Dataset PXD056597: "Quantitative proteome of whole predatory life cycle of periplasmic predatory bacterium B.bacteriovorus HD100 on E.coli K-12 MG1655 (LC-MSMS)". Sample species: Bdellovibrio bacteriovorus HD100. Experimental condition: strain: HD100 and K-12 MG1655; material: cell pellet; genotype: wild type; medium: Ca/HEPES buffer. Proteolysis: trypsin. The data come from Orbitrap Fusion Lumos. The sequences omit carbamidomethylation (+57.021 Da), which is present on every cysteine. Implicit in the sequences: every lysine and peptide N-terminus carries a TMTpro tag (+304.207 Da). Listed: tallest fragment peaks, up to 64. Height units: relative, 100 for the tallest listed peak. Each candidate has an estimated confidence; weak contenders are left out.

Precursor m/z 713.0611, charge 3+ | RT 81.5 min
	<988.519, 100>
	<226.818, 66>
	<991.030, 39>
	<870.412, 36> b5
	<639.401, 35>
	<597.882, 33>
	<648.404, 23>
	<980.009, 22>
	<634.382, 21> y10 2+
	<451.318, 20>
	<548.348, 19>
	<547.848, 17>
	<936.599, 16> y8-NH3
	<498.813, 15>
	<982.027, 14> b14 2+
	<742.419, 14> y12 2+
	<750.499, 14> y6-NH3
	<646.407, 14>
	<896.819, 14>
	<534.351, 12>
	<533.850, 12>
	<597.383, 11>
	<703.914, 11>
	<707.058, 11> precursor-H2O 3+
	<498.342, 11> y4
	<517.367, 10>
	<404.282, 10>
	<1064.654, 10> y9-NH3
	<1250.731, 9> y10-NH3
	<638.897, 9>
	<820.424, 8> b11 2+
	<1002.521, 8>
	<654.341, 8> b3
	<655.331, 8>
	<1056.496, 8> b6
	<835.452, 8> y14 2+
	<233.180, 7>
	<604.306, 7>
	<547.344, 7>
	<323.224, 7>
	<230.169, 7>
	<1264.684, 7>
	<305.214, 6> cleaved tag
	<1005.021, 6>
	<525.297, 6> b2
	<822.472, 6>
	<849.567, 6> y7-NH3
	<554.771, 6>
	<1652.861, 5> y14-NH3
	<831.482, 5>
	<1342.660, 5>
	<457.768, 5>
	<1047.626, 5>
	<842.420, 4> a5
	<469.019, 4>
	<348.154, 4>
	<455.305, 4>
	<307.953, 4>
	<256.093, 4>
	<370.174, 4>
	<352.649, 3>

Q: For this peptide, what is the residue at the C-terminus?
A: Arginine, R.

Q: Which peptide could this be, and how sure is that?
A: YGESEWQSVIRPILR (99%)

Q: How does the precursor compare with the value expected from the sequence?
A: With a calculated m/z of 713.0624, the error comes to -1.8 ppm.

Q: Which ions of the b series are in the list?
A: b2, b3, b5, b6, b11 and b14.

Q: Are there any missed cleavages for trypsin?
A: The peptide contains none.